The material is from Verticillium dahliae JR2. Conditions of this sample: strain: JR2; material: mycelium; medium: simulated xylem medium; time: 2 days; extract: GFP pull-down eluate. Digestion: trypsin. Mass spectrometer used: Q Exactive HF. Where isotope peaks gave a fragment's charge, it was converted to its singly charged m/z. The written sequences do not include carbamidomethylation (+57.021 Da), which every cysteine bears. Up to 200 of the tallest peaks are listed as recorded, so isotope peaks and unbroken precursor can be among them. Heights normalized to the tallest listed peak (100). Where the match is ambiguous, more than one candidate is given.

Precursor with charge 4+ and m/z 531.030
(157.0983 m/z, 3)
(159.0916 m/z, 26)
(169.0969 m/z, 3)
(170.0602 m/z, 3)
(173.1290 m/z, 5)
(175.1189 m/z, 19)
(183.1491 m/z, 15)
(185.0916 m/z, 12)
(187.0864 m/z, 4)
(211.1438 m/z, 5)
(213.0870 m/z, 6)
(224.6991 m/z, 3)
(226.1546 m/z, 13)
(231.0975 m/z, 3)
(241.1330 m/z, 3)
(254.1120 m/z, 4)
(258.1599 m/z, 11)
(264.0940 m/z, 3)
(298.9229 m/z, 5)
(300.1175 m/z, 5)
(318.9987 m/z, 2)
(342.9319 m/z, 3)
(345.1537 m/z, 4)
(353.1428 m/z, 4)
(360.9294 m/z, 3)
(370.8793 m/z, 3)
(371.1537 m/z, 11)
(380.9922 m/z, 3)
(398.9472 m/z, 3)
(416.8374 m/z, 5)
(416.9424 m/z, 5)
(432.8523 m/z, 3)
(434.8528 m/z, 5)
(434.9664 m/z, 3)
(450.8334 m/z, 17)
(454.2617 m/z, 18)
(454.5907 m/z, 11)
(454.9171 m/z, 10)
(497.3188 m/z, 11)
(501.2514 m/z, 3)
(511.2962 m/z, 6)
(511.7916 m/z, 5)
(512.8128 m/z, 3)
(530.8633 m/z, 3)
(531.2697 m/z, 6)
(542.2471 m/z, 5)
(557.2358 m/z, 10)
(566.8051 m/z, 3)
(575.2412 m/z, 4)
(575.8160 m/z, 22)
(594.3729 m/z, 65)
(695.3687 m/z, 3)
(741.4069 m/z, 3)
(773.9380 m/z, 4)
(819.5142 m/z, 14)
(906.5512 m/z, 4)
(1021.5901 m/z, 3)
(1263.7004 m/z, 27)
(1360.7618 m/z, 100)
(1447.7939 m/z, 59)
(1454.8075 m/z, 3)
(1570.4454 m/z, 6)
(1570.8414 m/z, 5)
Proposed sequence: ETSAWVSPIEDSPKPPPKR
Match confidence: 0.99
Other possibilities: none
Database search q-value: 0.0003; Protein match: 6-phosphogluconolactonase (BJF96_g4411, A0A2J8CYH1); Location: 172-190; Observed mass: 2120.091 Da; Residues the ladder does not order: E1-T2, S3-W5, P13-K14, P16-K18
Fragment assignments: int SP-CO 157.0983, W immonium 159.0916, y1 175.1189, int PI-CO 183.1491, int SP 185.0916, int PI 211.1438, b2-H2O 213.0870, int PK 226.1546, b2 231.0975, b3-H2O 300.1175, int SAW 345.1537, b4-H2O 371.1537, y12(3+) 454.2617, y4 497.3188, y9(2+) 511.2962, int PIEDS 542.2471, b5-H2O 557.2358, y10-H2O(2+) 566.8051, b5 575.2412, y10(2+) 575.8160, y5 594.3729, y14(2+) 773.9380, y7 819.5142, y8 906.5512, y9 1021.5901, y11 1263.7004, y12 1360.7618, y13 1447.7939